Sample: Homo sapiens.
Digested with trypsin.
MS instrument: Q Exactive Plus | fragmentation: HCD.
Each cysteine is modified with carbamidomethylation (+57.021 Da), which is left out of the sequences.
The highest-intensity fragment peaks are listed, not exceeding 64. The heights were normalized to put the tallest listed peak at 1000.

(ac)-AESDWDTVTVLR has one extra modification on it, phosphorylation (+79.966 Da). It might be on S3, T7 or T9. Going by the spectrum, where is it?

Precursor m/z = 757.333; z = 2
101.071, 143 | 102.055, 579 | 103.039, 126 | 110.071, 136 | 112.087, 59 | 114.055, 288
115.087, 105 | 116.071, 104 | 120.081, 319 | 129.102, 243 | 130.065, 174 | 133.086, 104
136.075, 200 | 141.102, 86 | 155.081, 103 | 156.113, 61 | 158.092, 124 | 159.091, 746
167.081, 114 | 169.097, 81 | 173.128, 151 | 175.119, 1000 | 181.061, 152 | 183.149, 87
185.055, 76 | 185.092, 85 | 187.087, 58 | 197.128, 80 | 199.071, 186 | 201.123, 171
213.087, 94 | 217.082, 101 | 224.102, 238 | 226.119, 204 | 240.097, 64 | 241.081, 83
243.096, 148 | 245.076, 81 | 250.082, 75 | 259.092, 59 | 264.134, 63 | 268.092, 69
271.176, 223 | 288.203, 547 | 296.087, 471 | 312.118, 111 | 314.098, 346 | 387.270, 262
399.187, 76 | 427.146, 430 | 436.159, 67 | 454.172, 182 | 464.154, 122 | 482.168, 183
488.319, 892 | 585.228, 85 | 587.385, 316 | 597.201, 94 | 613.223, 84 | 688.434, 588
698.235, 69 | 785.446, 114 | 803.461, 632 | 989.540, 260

With the modification on S3 there is a fit to y6 at 688.434, y7 at 803.461 and y8 at 989.540; with it on T7 there is not. Ion evidence (y4 at 488.319, y6 at 688.434 and y7 at 803.461) fits S3, not T9. The modified site is S3, giving (ac)-AES(ph)DWDTVTVLR.

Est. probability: 0.99
Fragment matches:
175.119  y1
488.319  y4
159.091  immonium W
803.461  y7
688.434  y6
102.055  immonium E
288.203  y2
427.146  b4-98
587.385  y5
114.055  b1
387.270  y3
989.540  y8
271.176  y2-17
199.071  internal DT-18
201.123  internal TV
173.128  internal TV-28
243.096  b2
158.092  y1-17
785.446  y7-18
312.118  b3-98
217.082  internal DT
613.223  b5-98
112.087  immonium R-17